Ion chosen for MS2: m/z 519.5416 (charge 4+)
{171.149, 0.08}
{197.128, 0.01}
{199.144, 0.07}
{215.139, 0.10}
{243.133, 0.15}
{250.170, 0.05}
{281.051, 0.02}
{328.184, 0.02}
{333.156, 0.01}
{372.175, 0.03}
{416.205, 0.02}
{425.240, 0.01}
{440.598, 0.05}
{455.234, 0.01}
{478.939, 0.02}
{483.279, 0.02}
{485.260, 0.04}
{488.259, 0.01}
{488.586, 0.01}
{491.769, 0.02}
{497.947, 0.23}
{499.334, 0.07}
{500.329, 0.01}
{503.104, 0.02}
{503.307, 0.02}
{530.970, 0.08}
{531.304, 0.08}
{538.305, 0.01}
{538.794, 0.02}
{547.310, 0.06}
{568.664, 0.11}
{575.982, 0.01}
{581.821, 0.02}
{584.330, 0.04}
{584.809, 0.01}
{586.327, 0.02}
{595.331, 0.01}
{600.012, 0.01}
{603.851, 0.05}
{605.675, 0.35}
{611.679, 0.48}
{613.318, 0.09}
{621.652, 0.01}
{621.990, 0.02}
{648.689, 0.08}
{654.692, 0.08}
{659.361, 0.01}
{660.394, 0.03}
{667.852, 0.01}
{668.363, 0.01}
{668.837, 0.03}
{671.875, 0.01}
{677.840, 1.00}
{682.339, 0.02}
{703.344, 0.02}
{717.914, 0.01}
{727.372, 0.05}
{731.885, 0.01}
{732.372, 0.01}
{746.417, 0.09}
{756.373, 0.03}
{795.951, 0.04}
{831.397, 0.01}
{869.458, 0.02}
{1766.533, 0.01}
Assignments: 499.334 y4, 250.170 y4²⁺, 483.279 y8²⁺, 547.310 y9²⁺ +Q, 603.851 y10²⁺ +I, 660.394 y11²⁺ +L, 440.598 y11³⁺, 478.939 y12³⁺ +D, 746.417 y13²⁺ +G, 497.947 y13³⁺, 795.951 y14²⁺ +V, 530.970 y14³⁺, 568.664 y15³⁺ +L, 611.679 y16³⁺ +Q(deam), 654.692 y17³⁺ +E, 243.133 b2 +LE, 372.175 b3 +Q(deam), 485.260 b4 +L, 584.330 b5 +V, 756.373 b7 +GD, 869.458 b8 +L, 667.852 b12²⁺, 538.305 y9-H2O²⁺, 538.794 y9-NH3²⁺, 215.139 a2, 197.128 internal PV, 531.304 y14³⁺ 13C
Top candidate: LEQ(deam)LVGDLIQHSLEPVRK
Estimated probability: 0.99
Other contenders: -
PTMs: deamidation on Q3; Formula: C92H155N25O29; Share of listed intensity explained: 47%; Bond coverage: 12 of 17

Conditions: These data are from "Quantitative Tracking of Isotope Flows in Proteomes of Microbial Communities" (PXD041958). Recorded for this sample: organism: acid mine drainage microbial community; material: biofilm; time: time point 0; setting: laboratory bioreactor, 40 °C, aerobic. Enzyme used for proteolysis: trypsin. How were the spectra acquired? On LTQ Orbitrap Velos, using CID.